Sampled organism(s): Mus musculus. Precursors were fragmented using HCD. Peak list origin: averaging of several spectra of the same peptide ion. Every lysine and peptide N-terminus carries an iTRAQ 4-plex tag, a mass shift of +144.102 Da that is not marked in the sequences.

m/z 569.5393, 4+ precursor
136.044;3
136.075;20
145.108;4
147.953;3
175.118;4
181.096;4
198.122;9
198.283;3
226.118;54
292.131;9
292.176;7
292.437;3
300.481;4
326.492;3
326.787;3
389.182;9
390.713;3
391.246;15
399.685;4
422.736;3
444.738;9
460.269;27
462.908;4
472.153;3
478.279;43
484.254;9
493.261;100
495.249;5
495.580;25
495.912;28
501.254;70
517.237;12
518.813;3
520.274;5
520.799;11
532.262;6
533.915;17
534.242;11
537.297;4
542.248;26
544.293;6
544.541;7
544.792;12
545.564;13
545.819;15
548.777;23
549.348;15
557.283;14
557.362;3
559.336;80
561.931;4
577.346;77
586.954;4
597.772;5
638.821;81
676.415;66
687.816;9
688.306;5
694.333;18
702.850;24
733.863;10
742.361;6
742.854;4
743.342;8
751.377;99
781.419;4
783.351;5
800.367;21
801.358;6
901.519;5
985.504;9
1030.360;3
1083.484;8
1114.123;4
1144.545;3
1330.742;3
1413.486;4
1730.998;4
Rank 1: FVSVVPQYQPS[Phospho]VSSAGSRR [55%] or FVSVVPQYQPSVSSAGS[Phospho]RR [25%] or FVSVVPQYQPSVS[Phospho]SAGSRR [15%] or FVSVVPQYQPSVSS[Phospho]AGSRR [10%]
Taxon: Mus musculus
Assignments (first sequence): y1 at 175.118, y10 at 1083.484, y10++ at 542.248, y12++ at 687.816, y14++ at 800.367, y14+++ at 533.915, b1 at 292.176, b2 at 391.246, b3 at 478.279, b4 at 577.346, b5 at 676.415, b7 at 901.519, y9-H3PO4++ at 444.738, y10-H3PO4 at 985.504, y10-H3PO4++ at 493.261, y11-H3PO4++ at 557.283, y11-NH3++ at 597.772, y12-H3PO4++ at 638.821, y13-H3PO4++ at 702.850, y14-H3PO4++ at 751.377, b3-H2O at 460.269, b4-H2O at 559.336, a4 at 549.348, int(PQ-CO) at 198.122, int(PQ) at 226.118, int(QY) at 292.131, int(PQY) at 389.182, int(PQYQ) at 517.237, immonium Y at 136.075, whole tag at 145.108, y14+++ 13C at 534.242, y12++ 13C at 688.306